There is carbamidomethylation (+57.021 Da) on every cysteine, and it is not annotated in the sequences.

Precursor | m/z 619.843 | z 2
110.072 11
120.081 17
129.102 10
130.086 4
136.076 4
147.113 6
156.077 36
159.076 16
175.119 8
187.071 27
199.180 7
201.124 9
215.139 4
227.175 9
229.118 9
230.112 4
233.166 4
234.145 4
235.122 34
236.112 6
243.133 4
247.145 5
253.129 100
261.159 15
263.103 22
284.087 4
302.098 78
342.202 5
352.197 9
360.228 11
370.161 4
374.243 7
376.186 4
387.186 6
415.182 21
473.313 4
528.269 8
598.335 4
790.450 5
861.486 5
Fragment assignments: imm H (110.07), imm F (120.08), y1 (156.08), a2 (159.08), b2 (187.07), int(LL-CO) (199.18), int(DL-CO) (201.12), int(LL) (227.18), int(DL) (229.12), int(IF-CO) (233.17), int(FV) (247.15), y2 (253.13), int(IF) (261.16), b3-H2O (284.09), b3 (302.10), int(DLL) (342.20), y3 (352.20), int(IFV) (360.23), int(LIF) (374.24), a4 (387.19), b4 (415.18), int(LIFV) (473.31), b5 (528.27), y5 (598.34)
Best candidate: DADLLIFVVPH, probability 0.99
Mods: none | Molecular formula: C59H91N13O16 | Calculated monoisotopic mass: 1237.6707 Da | Explained intensity: 77% | Bond coverage: 8 of 10 | Observed mass: 1237.671 Da | Residues the ladder does not order: D1-A2, F7-V8

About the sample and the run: Species in the dataset: Spodoptera frugiperda and Trichoplusia ni. Recorded for this sample: strain: Sf21; material: cells; extract: tryptic peptides, high pH reversed-phase prefractionated; method: MaxQuant Andromeda peak list, HCD FTMS. The digest was prepared with trypsin. Charge deconvolution was applied to those fragments whose charge was readable.